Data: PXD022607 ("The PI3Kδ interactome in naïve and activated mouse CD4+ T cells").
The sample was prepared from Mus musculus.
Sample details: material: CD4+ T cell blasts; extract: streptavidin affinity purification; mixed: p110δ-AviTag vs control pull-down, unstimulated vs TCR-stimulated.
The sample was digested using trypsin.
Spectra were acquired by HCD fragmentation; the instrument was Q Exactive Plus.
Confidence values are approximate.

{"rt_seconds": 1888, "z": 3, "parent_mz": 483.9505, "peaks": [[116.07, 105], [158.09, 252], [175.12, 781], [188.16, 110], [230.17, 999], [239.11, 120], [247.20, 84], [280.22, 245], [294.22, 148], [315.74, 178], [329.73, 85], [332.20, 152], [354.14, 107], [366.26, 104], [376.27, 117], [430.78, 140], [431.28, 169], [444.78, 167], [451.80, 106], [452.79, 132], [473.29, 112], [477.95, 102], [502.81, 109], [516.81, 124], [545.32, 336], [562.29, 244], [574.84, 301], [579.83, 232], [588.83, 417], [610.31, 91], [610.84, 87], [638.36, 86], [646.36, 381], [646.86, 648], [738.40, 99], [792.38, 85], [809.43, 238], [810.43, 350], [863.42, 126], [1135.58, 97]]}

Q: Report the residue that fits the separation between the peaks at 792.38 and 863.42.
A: The gap is 71.04, which matches alanine (A), residue mass 71.04.

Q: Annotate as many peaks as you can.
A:
175.12 y1+ +R
562.29 y6+
792.38 y8+ +TE
863.42 y9+ +A
294.22 b1++ +(+229.16)-K(+229.16)
329.73 b2++ +A
444.78 b4++ +TE
473.29 b5++ +G
516.81 b6++ +S
545.32 b7++ +G
588.83 b8++ +S
638.36 b9++ +V
158.09 y1-NH3+
579.83 b8-H2O++
477.95 precursor-H2O+++
230.17 whole tag

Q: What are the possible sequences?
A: (+229.16)-K(+229.16)ATEGSGSVR (0.99)

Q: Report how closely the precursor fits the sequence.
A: Since the calculated m/z is 483.9524, the error works out to -3.9 ppm.

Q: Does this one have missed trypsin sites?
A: The count is 1, after K1.

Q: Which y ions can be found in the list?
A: y1, y6, y8 and y9.